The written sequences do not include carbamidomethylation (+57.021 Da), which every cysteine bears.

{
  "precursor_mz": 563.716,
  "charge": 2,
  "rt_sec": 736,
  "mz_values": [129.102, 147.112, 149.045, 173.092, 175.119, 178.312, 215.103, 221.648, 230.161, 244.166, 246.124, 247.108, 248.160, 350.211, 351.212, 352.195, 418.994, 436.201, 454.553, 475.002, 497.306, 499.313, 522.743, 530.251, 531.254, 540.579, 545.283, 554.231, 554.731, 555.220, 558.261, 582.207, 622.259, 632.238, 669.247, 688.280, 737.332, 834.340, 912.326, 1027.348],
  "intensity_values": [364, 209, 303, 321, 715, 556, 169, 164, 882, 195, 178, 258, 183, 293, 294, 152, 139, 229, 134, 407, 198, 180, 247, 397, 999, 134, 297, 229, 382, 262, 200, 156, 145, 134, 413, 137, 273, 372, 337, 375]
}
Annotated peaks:
y1	175.12
y5	669.25
y8	1027.35
y7	912.33
b2	215.10
y4	582.21
Top candidate: VDNESCCSR [99%]
Modifications: only the fixed ones
Calculated mass: 1125.4179 Da
Matched intensity: 18%
Bond coverage: 5 of 8
Precursor neutral mass: 1125.417 Da
Order not fixed by the main ion series: N3-E4, C6-S8

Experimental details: Taxonomy: Homo sapiens. The sample: strain: HEK293T; material: cells; genotype: control vector; treatment: control (empty vector); extract: anti-Flag immunoprecipitation. The proteins underwent trypsin digestion. The instrument was Orbitrap Fusion Lumos, and the fragmentation method was HCD.